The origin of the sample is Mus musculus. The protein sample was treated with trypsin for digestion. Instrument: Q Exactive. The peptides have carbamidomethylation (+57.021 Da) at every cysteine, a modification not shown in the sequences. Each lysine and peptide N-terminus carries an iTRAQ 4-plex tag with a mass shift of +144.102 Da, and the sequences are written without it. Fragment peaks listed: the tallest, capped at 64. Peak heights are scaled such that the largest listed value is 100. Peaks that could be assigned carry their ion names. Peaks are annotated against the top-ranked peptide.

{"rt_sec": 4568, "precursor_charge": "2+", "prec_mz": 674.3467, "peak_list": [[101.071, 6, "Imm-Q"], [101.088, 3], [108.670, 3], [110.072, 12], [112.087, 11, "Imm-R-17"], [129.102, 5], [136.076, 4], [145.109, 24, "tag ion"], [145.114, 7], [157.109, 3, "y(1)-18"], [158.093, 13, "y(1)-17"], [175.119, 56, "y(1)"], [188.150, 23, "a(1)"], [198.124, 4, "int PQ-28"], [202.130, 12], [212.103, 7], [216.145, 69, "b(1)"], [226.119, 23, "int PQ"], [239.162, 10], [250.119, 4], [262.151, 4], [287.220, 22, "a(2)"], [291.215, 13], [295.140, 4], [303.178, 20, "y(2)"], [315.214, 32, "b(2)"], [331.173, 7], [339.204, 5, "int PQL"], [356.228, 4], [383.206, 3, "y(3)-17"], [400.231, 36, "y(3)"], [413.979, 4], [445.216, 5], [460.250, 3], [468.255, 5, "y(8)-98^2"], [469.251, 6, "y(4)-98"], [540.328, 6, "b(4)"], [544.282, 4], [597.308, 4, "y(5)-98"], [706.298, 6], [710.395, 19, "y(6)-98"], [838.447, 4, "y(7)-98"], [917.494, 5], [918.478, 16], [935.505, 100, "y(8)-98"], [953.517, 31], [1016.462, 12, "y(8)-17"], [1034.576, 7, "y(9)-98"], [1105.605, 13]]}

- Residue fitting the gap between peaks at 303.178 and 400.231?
  The residue matching the gap of 97.053 is proline (P), residue mass 97.053.

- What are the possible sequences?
  - AVPQLQS(+79.97)PQR 0.99